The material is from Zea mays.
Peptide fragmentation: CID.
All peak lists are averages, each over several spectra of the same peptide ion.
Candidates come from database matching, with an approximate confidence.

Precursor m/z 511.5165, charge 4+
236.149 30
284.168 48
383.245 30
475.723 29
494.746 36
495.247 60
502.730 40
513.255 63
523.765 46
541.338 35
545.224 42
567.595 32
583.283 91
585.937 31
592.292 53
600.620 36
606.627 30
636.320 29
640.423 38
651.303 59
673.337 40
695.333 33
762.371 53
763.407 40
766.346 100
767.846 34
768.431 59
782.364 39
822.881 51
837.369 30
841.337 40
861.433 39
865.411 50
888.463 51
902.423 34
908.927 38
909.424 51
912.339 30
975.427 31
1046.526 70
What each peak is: y2 +HK at 284.168, y7 at 763.407, y10 +PDA at 1046.526, y10²⁺ at 523.765, y11²⁺ +H at 592.292, y14²⁺ +C[+57.0215]TS at 766.346, y15²⁺ +L at 822.881, y17²⁺ +AT at 908.927, y11-H2O²⁺ at 583.283, y17²⁺ iso1 at 909.424
Rank 1: LLATLC[+57.0215]TSHPDAAASHLHK
Confidence in the match: fairly confident, 90%
PTMs: carbamidomethylation on C6 | Bonds covered: 7 of 18 | Stretches of unproven order: A3-T4, C6-S8, P10-A12, A13-L17, H18-K19